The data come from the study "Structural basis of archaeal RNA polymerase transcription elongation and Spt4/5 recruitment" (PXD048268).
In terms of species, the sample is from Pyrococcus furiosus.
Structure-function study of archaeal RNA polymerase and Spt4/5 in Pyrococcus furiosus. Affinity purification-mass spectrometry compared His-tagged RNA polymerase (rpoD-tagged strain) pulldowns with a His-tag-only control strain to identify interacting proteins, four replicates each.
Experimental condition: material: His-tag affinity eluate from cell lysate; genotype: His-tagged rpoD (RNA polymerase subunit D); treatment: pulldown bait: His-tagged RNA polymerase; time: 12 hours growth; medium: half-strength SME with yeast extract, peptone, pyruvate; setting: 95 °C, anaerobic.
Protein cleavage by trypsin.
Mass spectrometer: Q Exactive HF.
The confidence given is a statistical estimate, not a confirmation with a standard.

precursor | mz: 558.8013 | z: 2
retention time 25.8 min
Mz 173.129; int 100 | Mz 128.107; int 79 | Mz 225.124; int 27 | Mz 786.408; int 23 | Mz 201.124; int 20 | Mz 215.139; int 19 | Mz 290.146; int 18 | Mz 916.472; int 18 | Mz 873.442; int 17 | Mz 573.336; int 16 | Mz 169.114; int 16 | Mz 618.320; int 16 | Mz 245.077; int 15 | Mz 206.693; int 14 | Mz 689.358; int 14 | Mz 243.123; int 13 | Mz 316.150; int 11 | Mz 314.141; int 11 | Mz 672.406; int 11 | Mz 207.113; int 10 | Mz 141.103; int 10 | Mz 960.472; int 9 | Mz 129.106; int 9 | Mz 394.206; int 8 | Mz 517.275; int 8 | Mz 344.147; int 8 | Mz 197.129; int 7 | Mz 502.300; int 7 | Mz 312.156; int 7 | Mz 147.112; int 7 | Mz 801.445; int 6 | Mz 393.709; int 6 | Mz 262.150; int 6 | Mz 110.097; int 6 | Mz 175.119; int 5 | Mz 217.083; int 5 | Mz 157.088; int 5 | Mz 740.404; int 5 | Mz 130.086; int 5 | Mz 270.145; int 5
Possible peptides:
- SLDEVANQIK (prob. 0.99)
Molecular formula: C47H81N13O18; Precursor error: +5.2 ppm; Intensity explained: 35%; Backbone bonds with an ion: 6 of 9; Protein: Small ribosomal subunit protein uS10 (rps10, P61885); Residues: 15-24; Organism: Pyrococcus furiosus; Residues the ladder does not order: S1-L2, N7-I9
Peak assignments:
Mz 173.129; int 100; label a2 | Mz 128.107; int 79; label unassigned | Mz 225.124; int 27; label unassigned | Mz 786.408; int 23; label unassigned | Mz 201.124; int 20; label b2 | Mz 215.139; int 19; label unassigned | Mz 290.146; int 18; label unassigned | Mz 916.472; int 18; label y8 | Mz 873.442; int 17; label unassigned | Mz 573.336; int 16; label y5 | Mz 169.114; int 16; label unassigned | Mz 618.320; int 16; label unassigned | Mz 245.077; int 15; label unassigned | Mz 206.693; int 14; label unassigned | Mz 689.358; int 14; label unassigned | Mz 243.123; int 13; label unassigned | Mz 316.150; int 11; label b3 | Mz 314.141; int 11; label unassigned | Mz 672.406; int 11; label y6 | Mz 207.113; int 10; label unassigned | Mz 141.103; int 10; label unassigned | Mz 960.472; int 9; label unassigned | Mz 129.106; int 9; label unassigned | Mz 394.206; int 8; label unassigned | Mz 517.275; int 8; label unassigned | Mz 344.147; int 8; label DEV internal | Mz 197.129; int 7; label unassigned | Mz 502.300; int 7; label y4 | Mz 312.156; int 7; label unassigned | Mz 147.112; int 7; label y1 | Mz 801.445; int 6; label y7 | Mz 393.709; int 6; label unassigned | Mz 262.150; int 6; label unassigned | Mz 110.097; int 6; label unassigned | Mz 175.119; int 5; label unassigned | Mz 217.083; int 5; label unassigned | Mz 157.088; int 5; label unassigned | Mz 740.404; int 5; label unassigned | Mz 130.086; int 5; label y1-NH3 | Mz 270.145; int 5; label unassigned